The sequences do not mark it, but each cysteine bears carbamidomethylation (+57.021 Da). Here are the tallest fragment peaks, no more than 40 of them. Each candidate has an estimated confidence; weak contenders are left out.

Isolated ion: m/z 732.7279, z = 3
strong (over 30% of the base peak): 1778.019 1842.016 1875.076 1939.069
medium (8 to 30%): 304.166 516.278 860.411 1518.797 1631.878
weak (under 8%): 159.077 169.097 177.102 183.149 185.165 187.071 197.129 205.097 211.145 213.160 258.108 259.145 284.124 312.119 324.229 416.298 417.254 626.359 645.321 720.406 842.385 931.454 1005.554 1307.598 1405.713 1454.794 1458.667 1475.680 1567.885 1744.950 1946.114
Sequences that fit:
  ADAPPLLLITGDRELEM[+15.9949]LGR, 90%
Chemical formula: C95H162N26O31S; Calculated monoisotopic mass: 2195.1620 Da; Error: -0.1 ppm; Matched intensity: 77%; Bonds covered: 7 of 19; Precursor neutral mass: 2195.162 Da; Order taken from the database: A1-D2, I9-R20
Ion assignments:
  159.08 a2
  169.10 internal-AP
  183.15 internal-PL-CO
  187.07 b2
  211.15 internal-PL
  258.11 b3
  284.12 internal-DAP
  324.23 internal-PLL
  1005.55 y18++
  1405.71 y12
  1454.79 y13-CH4SO
  1518.80 y13
  1567.89 y14-CH4SO
  1631.88 y14
  1744.95 y15
  1778.02 y16-CH4SO
  1842.02 y16
  1875.08 y17-CH4SO
  1939.07 y17
  1946.11 y18-CH4SO

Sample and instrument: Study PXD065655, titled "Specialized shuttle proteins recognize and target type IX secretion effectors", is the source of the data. Organism(s): Flavobacterium johnsoniae. The sample: strain: CJ1827 (streptomycin-resistant derivative of ATCC 17061); material: cell lysate; medium: Casitone Yeast Extract (CYE); extract: anti-GFP co-immunoprecipitation after DSSO cross-linking. The protease used was trypsin. What were the spectra measured on? Q Exactive Plus. The software merged each recognised isotope cluster into one peak at charge 1.